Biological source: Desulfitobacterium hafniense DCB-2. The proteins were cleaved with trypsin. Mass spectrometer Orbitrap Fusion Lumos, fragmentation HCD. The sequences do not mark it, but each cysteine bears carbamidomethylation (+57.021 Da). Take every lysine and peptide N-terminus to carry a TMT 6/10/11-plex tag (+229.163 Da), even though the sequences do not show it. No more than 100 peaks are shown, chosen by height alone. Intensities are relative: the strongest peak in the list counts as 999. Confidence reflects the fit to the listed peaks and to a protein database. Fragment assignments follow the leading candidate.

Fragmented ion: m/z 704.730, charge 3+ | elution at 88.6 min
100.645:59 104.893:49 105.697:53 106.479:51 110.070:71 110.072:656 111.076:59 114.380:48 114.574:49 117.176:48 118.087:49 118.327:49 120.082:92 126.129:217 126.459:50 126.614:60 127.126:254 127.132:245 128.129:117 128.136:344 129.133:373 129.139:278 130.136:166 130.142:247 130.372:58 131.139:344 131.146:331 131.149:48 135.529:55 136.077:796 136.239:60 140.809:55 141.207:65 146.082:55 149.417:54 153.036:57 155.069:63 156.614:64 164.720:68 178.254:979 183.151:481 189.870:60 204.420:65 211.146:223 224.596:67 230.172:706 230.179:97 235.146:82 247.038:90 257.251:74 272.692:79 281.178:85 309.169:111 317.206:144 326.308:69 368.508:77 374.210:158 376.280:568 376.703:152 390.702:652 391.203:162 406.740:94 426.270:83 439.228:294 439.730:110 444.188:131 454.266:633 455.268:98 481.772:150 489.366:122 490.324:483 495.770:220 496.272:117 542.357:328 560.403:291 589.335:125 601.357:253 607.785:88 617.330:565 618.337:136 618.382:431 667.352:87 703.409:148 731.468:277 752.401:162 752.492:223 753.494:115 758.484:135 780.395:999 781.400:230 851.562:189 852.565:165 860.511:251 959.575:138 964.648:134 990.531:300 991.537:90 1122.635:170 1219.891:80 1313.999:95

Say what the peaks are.
376.280 y1; 490.324 y2; 618.382 y3; 731.468 y4; 860.511 y5; 959.575 y6; 317.206 b1; 454.266 b2; 617.330 b3; 309.169 b3^2+; 780.395 b4; 390.702 b4^2+; 439.228 b5^2+; 990.531 b6; 495.770 b6^2+; 601.357 y3-NH3; 426.270 a2; 589.335 a3; 752.401 a4; 183.151 internal-PI-CO; 211.146 internal-PI; 374.210 internal-YPI; 110.072 Imm-H; 136.077 Imm-Y; 230.172 intact tag; 126.129 reporter; 127.126 reporter; 127.132 reporter; 128.129 reporter; 128.136 reporter; 129.133 reporter; 129.139 reporter; 130.136 reporter; 130.142 reporter; 131.139 reporter; 131.146 reporter; 131.149 reporter; 111.076 Imm-H iso1; 391.203 b4^2+ iso1; 439.730 b5^2+ iso1; 455.268 b2 iso1; 496.272 b6^2+ iso1; 618.337 b3 iso1; 781.400 b4 iso1; 991.537 b6 iso1

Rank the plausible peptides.
SHYYPIYVELQNK - 0.99

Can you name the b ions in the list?
b1, b2, b3, b4, b5 and b6.

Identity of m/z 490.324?
m/z 490.324 is assigned as y2, that is, the last 2 residues (NK), charge 1+.

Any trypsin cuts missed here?
None present.